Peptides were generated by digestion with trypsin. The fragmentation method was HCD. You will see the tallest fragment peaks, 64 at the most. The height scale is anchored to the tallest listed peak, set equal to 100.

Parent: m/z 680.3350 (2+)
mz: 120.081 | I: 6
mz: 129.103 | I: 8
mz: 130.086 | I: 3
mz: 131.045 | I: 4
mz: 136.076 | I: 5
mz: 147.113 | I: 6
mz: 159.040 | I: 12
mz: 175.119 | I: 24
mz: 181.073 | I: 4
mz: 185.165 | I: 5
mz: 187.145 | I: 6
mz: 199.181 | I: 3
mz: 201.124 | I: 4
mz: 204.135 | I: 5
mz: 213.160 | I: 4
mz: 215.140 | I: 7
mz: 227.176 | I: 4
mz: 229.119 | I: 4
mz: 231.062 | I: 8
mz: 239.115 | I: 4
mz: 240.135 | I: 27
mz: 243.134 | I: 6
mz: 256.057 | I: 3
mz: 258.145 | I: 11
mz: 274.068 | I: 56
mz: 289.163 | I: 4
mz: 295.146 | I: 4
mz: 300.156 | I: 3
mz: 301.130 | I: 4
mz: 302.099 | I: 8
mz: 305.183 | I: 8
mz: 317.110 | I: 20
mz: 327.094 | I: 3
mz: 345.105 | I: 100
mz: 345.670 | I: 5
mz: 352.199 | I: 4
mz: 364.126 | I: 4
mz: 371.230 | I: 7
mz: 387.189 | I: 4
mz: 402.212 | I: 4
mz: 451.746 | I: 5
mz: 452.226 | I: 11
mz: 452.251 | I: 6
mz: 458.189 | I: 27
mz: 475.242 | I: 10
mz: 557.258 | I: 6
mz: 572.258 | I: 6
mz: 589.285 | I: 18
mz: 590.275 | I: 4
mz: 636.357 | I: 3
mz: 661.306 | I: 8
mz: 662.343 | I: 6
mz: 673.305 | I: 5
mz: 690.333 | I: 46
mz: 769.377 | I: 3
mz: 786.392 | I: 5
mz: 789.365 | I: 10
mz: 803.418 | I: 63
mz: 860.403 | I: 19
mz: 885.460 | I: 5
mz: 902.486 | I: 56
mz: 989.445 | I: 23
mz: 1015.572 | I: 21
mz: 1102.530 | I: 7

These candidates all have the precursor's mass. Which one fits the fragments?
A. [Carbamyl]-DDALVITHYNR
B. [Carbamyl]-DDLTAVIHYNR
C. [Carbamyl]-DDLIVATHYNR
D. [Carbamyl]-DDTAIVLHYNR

A fits best. How many b and y ions does each candidate match? 16 for A, 6 for B, 8 for C and 6 for D.

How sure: 0.99
Marked peaks:
mz,ion
131.045,a1+
136.076,imm. Y
159.040,b1+
175.119,y1+
185.165,int LV-CO
187.145,int IT-CO
213.160,int LV
215.140,int IT
239.115,int TH
256.057,b2-H2O+
274.068,b2+
289.163,y2+
300.156,int DAL
301.130,int HY
317.110,a3+
327.094,b3-H2O+
345.105,b3+
345.670,y5++
352.199,int ITH
402.212,y6++
451.746,y7++
452.226,y3+
458.189,b4+
557.258,b5+
572.258,y4-NH3+
589.285,y4+
673.305,y5-NH3+
690.333,y5+
786.392,y6-NH3+
803.418,y6+
885.460,y7-NH3+
902.486,y7+
1015.572,y8+